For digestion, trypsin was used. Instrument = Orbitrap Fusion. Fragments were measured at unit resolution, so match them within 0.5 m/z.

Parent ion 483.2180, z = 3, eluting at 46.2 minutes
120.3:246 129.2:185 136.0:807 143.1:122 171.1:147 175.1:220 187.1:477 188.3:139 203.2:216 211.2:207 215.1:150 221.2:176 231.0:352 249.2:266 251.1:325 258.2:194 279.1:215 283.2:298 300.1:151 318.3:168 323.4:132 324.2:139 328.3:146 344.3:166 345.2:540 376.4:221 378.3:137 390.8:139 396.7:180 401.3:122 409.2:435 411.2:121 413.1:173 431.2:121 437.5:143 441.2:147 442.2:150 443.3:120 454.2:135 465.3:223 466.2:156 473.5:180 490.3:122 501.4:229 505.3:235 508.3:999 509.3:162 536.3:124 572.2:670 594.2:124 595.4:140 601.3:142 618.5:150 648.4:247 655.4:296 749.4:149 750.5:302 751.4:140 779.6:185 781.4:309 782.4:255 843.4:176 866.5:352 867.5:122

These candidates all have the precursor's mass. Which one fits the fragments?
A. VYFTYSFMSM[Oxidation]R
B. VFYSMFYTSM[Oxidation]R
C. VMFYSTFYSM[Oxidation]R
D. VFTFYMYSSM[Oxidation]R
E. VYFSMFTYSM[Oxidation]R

VMFYSTFYSM[Oxidation]R, option C. Matched b and y ions: 3 for A, 3 for B, 6 for C, 3 for D and 3 for E.

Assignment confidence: secure
Matched peaks:
| m/z | ion |
|---|---|
| 175.1 | y1 |
| 409.2 | y3 |
| 572.2 | y4 |
| 454.2 | y7++ |
| 231.0 | b2 |
| 378.3 | b3 |
| 203.2 | a2 |
| 136.0 | Y immonium |